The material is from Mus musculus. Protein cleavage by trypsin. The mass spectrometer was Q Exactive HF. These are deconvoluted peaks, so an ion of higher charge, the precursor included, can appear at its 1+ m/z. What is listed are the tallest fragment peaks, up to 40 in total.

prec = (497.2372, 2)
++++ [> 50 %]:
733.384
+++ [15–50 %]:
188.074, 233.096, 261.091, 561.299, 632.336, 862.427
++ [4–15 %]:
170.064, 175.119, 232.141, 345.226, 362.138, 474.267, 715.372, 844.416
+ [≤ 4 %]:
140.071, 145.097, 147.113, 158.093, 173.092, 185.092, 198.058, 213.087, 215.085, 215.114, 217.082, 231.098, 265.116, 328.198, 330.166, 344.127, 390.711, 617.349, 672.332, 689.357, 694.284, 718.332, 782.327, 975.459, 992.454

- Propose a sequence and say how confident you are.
  1. METASELGR: firm

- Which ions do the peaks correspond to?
  145.097: internal TA-CO | 158.093: y1-NH3 | 173.092: internal TA | 175.119: y1 | 213.087: internal ET-H2O | 215.114: y2-NH3 | 217.082: internal SE | 231.098: internal ET | 232.141: y2 | 233.096: a2 | 261.091: b2 | 328.198: y3-NH3 | 330.166: internal SEL | 344.127: b3-H2O | 345.226: y3 | 362.138: b3 | 474.267: y4 | 561.299: y5 | 632.336: y6 | 715.372: y7-H2O | 733.384: y7 | 844.416: y8-H2O | 862.427: y8

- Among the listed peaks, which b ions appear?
  b2 and b3.

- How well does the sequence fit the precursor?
  The m/z should be 497.2371 in theory, so the error is +0.2 ppm.